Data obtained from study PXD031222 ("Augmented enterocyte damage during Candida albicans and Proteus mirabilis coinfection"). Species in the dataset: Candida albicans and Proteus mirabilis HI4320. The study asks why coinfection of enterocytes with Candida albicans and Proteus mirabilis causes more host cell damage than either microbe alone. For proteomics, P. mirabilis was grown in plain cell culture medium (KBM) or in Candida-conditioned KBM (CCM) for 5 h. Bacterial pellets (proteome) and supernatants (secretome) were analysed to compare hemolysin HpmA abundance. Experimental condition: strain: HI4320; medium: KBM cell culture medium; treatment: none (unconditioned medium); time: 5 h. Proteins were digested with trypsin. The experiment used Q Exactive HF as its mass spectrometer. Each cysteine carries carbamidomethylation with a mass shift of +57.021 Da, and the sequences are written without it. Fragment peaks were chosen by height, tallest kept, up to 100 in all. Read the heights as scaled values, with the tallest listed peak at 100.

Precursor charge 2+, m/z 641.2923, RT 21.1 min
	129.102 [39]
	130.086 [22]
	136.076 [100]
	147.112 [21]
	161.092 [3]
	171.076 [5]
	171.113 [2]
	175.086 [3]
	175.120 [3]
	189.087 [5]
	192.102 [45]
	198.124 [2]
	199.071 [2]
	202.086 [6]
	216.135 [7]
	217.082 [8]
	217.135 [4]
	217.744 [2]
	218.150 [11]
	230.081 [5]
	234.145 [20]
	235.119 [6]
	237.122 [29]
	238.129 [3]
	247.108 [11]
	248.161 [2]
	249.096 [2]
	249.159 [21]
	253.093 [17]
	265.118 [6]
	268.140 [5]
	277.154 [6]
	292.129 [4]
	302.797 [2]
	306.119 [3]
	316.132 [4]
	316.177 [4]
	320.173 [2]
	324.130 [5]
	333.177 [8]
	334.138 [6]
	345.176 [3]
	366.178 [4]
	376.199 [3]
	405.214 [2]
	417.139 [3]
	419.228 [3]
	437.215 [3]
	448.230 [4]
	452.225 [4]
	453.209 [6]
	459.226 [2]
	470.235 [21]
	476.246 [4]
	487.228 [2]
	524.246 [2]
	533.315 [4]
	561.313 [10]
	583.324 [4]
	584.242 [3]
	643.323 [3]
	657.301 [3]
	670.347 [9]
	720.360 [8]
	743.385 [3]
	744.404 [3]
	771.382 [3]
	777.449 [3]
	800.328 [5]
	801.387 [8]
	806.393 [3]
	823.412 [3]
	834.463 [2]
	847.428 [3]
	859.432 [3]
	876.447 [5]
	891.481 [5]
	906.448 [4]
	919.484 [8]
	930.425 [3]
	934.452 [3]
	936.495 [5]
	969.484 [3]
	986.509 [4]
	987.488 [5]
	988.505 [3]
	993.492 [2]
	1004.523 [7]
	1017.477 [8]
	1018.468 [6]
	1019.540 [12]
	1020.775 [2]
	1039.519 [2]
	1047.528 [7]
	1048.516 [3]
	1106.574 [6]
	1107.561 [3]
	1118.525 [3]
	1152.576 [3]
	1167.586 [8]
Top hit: YTSEMSIHDAK (99%)
Formula: C54H84N14O20S
Calculated monoisotopic mass: 1280.5707 Da
Taxon: Proteus mirabilis
Observed mass: 1280.570 Da
Labelled peaks:
129.102 y1-H2O
130.086 y1-NH3
136.076 imm(Y)
147.112 y1
218.150 y2
237.122 a2
247.108 b2-H2O
265.118 b2
324.130 internal HDA
333.177 y3
334.138 b3-H2O
366.178 internal IHD
437.215 internal IHDA
452.225 y4-H2O
453.209 y4-NH3
470.235 y4
583.324 y5
670.347 y6
801.387 y7
930.425 y8
1017.477 y9
1118.525 y10
Probable second peptide in the scan: IYQRPFGGQSK (2+, m/z 640.84): y2 234.145, b2 277.154, b3 405.214, y5 476.246, b4 561.313, y9 1004.523, y10 1167.586